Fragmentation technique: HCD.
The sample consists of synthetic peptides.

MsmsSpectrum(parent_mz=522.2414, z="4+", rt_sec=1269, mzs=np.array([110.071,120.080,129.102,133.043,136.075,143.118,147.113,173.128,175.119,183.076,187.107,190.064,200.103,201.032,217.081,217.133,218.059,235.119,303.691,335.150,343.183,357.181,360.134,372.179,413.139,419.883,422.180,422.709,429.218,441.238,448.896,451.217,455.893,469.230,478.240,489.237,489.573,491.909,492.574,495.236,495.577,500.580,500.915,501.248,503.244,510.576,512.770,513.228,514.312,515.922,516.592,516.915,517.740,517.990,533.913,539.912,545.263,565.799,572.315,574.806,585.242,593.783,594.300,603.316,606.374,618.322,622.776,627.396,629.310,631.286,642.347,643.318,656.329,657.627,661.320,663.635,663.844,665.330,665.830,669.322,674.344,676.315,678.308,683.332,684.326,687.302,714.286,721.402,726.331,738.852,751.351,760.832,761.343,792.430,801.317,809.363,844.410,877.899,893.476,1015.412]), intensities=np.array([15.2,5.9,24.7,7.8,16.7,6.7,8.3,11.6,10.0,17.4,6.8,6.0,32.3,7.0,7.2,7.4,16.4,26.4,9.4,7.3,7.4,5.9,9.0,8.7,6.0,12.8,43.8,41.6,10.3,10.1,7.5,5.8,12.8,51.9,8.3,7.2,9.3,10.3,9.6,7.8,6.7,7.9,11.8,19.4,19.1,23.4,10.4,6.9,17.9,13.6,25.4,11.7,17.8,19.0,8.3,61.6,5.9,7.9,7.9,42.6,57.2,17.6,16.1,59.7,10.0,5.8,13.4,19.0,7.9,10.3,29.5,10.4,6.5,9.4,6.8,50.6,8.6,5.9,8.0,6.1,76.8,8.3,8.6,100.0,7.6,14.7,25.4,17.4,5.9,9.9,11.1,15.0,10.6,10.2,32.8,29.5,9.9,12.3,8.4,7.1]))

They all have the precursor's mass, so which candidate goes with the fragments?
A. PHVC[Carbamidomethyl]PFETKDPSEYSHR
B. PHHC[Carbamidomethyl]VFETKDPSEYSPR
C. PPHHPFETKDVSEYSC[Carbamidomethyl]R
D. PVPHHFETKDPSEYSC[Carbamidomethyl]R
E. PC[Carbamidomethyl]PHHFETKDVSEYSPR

PPHHPFETKDVSEYSC[Carbamidomethyl]R (C).

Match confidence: 0.99
Assignments: 539.912 y13^3; 603.316 int. PFETK; 585.242 y4; 469.230 b4; 663.635 y16^3; 422.180 y3; 801.317 y6; 809.363 y13^2; 235.119 b4^2; 714.286 y5; 501.248 b13^3; 517.990 prec-NH3^4; 517.740 prec-H2O^4; 593.783 b10^2; 136.075 Imm-Y; 110.071 Imm-H; 760.832 y12^2; 687.302 y11^2; 622.776 y10^2; 877.899 y14^2; 751.351 b13^2; 643.318 b11^2; 631.286 y15^3; 429.218 b11^3; 441.238 a4; 175.119 y1; 372.179 int. PHH; 678.308 y11-H2O^2; 133.043 Imm-C(cam); 335.150 y2; 1015.412 y8; 120.080 Imm-F; 357.181 b6^2; 451.217 b4-H2O